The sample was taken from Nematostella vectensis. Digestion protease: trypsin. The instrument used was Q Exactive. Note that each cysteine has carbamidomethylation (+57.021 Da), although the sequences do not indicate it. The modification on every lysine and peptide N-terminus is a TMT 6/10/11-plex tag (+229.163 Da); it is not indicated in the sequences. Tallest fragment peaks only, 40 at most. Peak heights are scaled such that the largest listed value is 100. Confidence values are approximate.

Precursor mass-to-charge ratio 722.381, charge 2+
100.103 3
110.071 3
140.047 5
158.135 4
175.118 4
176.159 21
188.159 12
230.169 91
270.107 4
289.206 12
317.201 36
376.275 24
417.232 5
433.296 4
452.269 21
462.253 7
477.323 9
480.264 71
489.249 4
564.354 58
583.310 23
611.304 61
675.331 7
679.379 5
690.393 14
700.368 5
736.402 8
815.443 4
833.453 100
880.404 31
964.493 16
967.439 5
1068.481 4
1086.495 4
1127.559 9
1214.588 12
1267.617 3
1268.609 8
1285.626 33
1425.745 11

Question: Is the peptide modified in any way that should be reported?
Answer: No.

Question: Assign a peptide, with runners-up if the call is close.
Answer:
1) SYMPGDSTK - 99%

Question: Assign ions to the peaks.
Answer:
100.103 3 unknown
110.071 3 unknown
140.047 5 unknown
158.135 4 unknown
175.118 4 unknown
176.159 21 unknown
188.159 12 unknown
230.169 91 intact tag
270.107 4 int. PGD
289.206 12 a_1
317.201 36 b_1
376.275 24 y_1
417.232 5 y_6^2+
433.296 4 unknown
452.269 21 a_2
462.253 7 b_2-H2O
477.323 9 y_2
480.264 71 b_2
489.249 4 unknown
564.354 58 y_3
583.310 23 a_3
611.304 61 b_3
675.331 7 unknown
679.379 5 y_4
690.393 14 unknown
700.368 5 unknown
736.402 8 y_5
815.443 4 y_6-H2O
833.453 100 y_6
880.404 31 b_6
964.493 16 y_7
967.439 5 b_7
1068.481 4 b_8
1086.495 4 unknown
1127.559 9 y_8
1214.588 12 unknown
1267.617 3 unknown
1268.609 8 unknown
1285.626 33 unknown
1425.745 11 unknown

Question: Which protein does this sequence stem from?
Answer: Uncharacterized protein (NEMVEDRAFT_v1g243823, A7S9T2), residues 206 to 214.